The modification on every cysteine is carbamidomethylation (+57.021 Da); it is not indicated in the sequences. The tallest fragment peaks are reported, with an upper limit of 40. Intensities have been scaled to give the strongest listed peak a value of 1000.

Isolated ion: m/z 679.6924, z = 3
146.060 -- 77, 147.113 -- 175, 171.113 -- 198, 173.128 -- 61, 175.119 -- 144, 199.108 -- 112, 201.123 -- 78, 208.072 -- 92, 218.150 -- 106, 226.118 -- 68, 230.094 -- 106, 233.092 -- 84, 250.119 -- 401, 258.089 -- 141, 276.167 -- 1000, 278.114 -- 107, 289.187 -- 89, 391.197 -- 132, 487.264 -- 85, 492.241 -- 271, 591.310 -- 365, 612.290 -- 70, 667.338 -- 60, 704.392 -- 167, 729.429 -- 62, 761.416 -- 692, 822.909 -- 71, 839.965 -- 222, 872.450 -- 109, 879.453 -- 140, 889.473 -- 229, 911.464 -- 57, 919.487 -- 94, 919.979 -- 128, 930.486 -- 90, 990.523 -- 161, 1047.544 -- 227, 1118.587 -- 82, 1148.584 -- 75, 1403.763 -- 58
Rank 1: TPCPRPPLAGTQGLVTDTR - very strong, 99%
Calculated mass: 2036.0473 Da | Protein: Protein Shroom3 (SHROOM3, Q8TF72) | Species: Homo sapiens | Observed mass: 2036.055 Da | Residues whose order the peaks leave open: T1-P2, P4-R5, P6-L8
Peaks accounted for: a2 171.11, int(VT-CO) 173.13, y1 175.12, b2 199.11, int(VT) 201.12, int(PC-CO) 230.09, int(PC) 258.09, y2 276.17, y3 391.20, y4 492.24, y5 591.31, b5 612.29, b13²⁺ 667.34, y6 704.39, y7 761.42, y16²⁺ 839.97, y8-NH3 872.45, y8 889.47, y17-NH3²⁺ 911.46, b8 919.49, y17²⁺ 919.98, b9 990.52, b10 1047.54, y11 1118.59, b11 1148.58

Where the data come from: Sample organism: Homo sapiens. Recorded for this sample: material: cell line; strain: OVKATE. Proteolytic enzyme: trypsin. Method used for fragmentation: HCD.